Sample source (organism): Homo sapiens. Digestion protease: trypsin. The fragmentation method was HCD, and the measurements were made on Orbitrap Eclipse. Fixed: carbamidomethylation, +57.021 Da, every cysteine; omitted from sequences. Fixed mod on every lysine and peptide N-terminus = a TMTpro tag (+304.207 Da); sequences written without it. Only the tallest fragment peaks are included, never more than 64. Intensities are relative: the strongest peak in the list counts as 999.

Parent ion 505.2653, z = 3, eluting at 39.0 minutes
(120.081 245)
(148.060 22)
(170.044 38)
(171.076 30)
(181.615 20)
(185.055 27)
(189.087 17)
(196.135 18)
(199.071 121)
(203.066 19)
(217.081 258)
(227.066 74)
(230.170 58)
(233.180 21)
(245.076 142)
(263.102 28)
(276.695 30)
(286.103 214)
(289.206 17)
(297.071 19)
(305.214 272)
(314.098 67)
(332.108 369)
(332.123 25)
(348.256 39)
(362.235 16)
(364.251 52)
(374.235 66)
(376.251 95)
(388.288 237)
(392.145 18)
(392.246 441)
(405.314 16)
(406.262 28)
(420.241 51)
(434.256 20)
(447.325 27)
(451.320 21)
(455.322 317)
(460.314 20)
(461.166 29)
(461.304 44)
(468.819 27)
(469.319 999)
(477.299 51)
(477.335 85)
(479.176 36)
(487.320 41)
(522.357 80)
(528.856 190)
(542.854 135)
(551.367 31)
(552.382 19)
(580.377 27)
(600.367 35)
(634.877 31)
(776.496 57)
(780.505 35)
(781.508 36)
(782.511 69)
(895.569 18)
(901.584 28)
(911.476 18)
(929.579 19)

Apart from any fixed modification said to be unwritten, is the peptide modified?
Yes, specifically phosphorylation on S6.

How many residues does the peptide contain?
7 residues long.

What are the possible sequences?
SIKFDS[Phospho]E
Assignment confidence: secure, 99%

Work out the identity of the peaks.
120.081 = immonium F, 148.060 = y1+, 217.081 = y2-H3PO4+, 263.102 = FD internal, 305.214 = whole tag, 332.108 = y3-H3PO4+, 364.251 = a1+, 392.246 = b1+, 460.314 = b3-H2O++, 469.319 = b3++, 477.335 = a2+, 479.176 = y4-H3PO4+, 487.320 = b2-H2O+, 542.854 = b4++, 552.382 = KF-CO internal, 580.377 = KF internal, 600.367 = b5++, 634.877 = b6-H3PO4++, 911.476 = y5-H3PO4+

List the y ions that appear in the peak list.
y1.

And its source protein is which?
Nucleolar and coiled-body phosphoprotein 1 (NOLC1, Q14978), residues 693 to 699.

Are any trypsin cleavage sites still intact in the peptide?
1, after K3.

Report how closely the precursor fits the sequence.
The expected m/z is 505.2647, making the error +1.2 ppm.